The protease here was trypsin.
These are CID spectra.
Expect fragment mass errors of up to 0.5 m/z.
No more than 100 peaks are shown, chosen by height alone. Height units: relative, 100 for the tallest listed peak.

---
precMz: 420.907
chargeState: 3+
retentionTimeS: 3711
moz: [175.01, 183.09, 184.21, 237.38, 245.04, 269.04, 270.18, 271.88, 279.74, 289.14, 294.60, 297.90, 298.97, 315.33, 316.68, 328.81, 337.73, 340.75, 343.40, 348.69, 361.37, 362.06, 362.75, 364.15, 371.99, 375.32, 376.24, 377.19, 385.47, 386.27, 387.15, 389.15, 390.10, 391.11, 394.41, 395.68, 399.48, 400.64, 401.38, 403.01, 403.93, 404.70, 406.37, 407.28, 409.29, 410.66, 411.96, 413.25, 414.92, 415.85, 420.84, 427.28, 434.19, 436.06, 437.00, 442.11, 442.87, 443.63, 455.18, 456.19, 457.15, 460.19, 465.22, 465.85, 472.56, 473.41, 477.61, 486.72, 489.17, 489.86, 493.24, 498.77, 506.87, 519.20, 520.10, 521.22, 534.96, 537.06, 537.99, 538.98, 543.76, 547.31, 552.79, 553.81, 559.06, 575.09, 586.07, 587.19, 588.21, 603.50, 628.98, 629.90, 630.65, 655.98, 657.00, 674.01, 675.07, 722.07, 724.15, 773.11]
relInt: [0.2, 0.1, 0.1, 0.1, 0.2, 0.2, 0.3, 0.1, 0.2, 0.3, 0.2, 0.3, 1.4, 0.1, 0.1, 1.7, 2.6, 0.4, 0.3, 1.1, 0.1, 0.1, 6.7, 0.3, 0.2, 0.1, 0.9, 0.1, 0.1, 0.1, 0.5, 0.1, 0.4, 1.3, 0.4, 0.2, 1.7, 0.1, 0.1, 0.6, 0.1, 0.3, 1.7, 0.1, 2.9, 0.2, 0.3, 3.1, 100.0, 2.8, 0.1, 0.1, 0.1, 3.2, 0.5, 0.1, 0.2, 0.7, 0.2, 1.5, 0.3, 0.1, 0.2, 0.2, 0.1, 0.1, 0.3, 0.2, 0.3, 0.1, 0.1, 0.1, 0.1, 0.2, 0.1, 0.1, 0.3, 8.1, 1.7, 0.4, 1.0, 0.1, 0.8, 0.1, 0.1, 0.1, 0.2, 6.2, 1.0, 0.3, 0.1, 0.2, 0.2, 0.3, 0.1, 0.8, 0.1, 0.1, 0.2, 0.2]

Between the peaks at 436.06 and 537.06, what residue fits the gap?
The residue matching the gap of 101.00 is threonine (T), residue mass 101.05.

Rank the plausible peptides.
[TMT6plex]-LLMHTFNR (95%)

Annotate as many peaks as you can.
[(414.92, "p-H2O³⁺"), (537.06, "y4"), (362.75, "b4²⁺"), (587.19, "b3"), (436.06, "y3"), (413.25, "b5²⁺"), (337.73, "y5²⁺"), (537.99, "y4 13C"), (588.21, "b3 13C"), (437.00, "y3 13C")]

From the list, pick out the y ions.
y3, y4 and y5.